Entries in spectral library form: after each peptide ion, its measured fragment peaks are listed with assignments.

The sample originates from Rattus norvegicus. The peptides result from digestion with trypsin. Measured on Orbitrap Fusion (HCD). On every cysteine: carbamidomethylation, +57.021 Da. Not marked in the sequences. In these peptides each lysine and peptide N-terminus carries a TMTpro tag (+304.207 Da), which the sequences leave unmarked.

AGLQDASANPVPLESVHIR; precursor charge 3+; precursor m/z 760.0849
120.081; 14
136.076; 16
156.077; 34
159.076; 14
169.133; 21
175.119; 23 y1
183.149; 12
195.076; 8
197.129; 8
213.087; 11
230.170; 37
233.180; 12
235.119; 36
244.093; 20
253.129; 29
256.093; 13
273.682; 8
294.145; 8
305.214; 39 whole tag
323.225; 13
348.257; 11 a1
358.188; 8
376.251; 26 b1
388.288; 23
390.304; 12
392.246; 13
395.225; 26
418.298; 25
422.217; 14
433.273; 35 b2
451.320; 100
465.254; 10
505.330; 19
520.305; 30
533.325; 21
546.357; 50 b3
550.389; 22
562.352; 10
563.315; 27
565.362; 13
578.310; 13
593.303; 11
595.815; 11
611.363; 19 y5
612.849; 40
648.352; 15
662.368; 17
674.416; 29 b4
697.456; 13
732.386; 21
740.405; 11 y6
775.451; 21
784.487; 9
789.443; 28 b5
815.420; 10
844.524; 17
860.477; 8 b6
886.458; 10
898.531; 18
922.487; 8
950.542; 75 y8
1061.118; 9
1146.662; 18 y10
1384.778; 17
Match confidence: near certain

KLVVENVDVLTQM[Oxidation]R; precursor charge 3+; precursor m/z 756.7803
120.081; 11
136.076; 8
158.092; 10 y1-NH3
175.119; 32 y1
215.139; 6
230.170; 44
258.156; 10 y2-CH4SO
301.556; 8
305.214; 32 whole tag
323.225; 14
348.257; 6
355.264; 16
369.262; 26 b1++
376.287; 6
386.214; 10 y3-CH4SO
388.288; 16
411.807; 14
418.299; 11
425.803; 30 b2++
434.256; 6
451.320; 31
461.340; 12
475.338; 52 b3++
487.262; 10 y4-CH4SO
524.872; 28 b4++
579.391; 19
589.393; 14 b5++
600.346; 15 y5-CH4SO
646.414; 26 b6++
681.952; 6
692.475; 9
693.477; 11
695.949; 15 b7++
699.415; 100 y6-CH4SO
722.277; 8
735.447; 16 prec-CH4SO+++
752.962; 6
753.462; 55 b8++
763.413; 13 y6
763.547; 6
791.543; 15
792.546; 16
802.997; 19 b9++
814.442; 23 y7-CH4SO
890.613; 9
891.615; 11
913.511; 9 y8-CH4SO
1015.093; 6
1015.592; 10
1023.601; 18
1024.104; 57
1027.555; 22 y9-CH4SO
1038.105; 6
1156.598; 15 y10-CH4SO
1255.662; 23 y11-CH4SO
1347.790; 7
1348.795; 11
1354.733; 18 y12-CH4SO
1467.813; 14 y13-CH4SO
1801.012; 6
1818.035; 8
1872.055; 10
1888.071; 25
1890.079; 37
Match confidence: near certain

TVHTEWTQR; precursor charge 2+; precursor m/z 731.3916
158.092; 10 y1-NH3
159.092; 13 imm(W)
175.119; 52 y1
212.740; 9
212.747; 37
230.114; 11 int. TQ
230.170; 19
232.177; 8
237.135; 8 int. VH
239.114; 17 int. HT
286.151; 12 y2-NH3
303.177; 16 y2
305.214; 18 whole tag
321.698; 16
323.225; 11
350.146; 7
362.236; 14
363.217; 22 b4-H2O++
372.222; 18 b4++
378.267; 10 a1
387.199; 11 y3-NH3
388.251; 13
404.225; 15 y3
406.262; 67 b1
417.177; 7 int. TEW
427.738; 26 b5-H2O++
436.743; 19 b5++
467.225; 7 int. VHTE
477.336; 15 a2
487.320; 10 b2-H2O
505.331; 47 b2
546.278; 8
571.301; 7 b7-H2O++
573.278; 12 y4-NH3
590.305; 84 y4
614.395; 14 a3
637.272; 7
642.389; 25 b3
715.442; 8 a4
719.346; 12 y5
725.425; 7 b4-H2O
743.437; 9 b4
820.394; 23 y6
872.480; 21 b5
897.420; 7
898.422; 7
957.453; 28 y7
1056.523; 23 y8
1214.591; 8
1230.605; 9
1232.615; 11
1245.611; 8
1256.612; 7
1257.613; 18
1261.627; 16
1283.619; 18
1286.629; 12
1287.633; 14
1288.634; 20
1289.636; 23
1300.640; 43
1301.640; 83
1304.650; 41
1305.652; 100
Match confidence: near certain

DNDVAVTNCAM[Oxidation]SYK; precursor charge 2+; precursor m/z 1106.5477
178.166; 2
230.170; 18
232.177; 6
233.180; 6
275.080; 2 int. NC
276.216; 2
301.568; 3
305.214; 13 whole tag
322.241; 3
323.225; 2
346.117; 2 int. NCA
348.256; 4
388.288; 5
420.241; 37 b1
451.320; 43 y1
506.289; 3 a2
534.284; 11 b2
551.310; 2
577.327; 3
614.383; 21 y2
631.301; 3 b3-H2O
632.283; 2 b3-NH3
648.307; 3
649.311; 100 b3
683.404; 2 y3-H2O
701.415; 24 y3
709.383; 3
720.384; 9 a4
730.368; 2 b4-H2O
731.354; 2 b4-NH3
748.379; 45 b4
766.442; 2
784.452; 15 y4-CH4SO
791.421; 5 a5
801.407; 2 b5-H2O
802.389; 2 b5-NH3
818.416; 2
819.416; 61 b5
848.450; 2 y4
855.489; 9 y5-CH4SO
890.490; 7 a6
918.485; 28 b6
975.506; 2
1001.521; 5 b7-H2O
1006.515; 4
1015.519; 8 y6-CH4SO
1019.531; 5 b7
1115.565; 2 b8-H2O
1129.563; 7 y7-CH4SO
1133.575; 7 b8
1202.594; 2
1212.605; 2
1230.609; 13 y8-CH4SO
1293.608; 3 b9
1294.606; 4 y8
1329.676; 5 y9-CH4SO
1364.639; 3 b10
1400.715; 5 y10-CH4SO
1447.675; 2 y10-NH3
1500.782; 2
1970.924; 2
1975.943; 2
1987.947; 2
1992.967; 4
Match confidence: near certain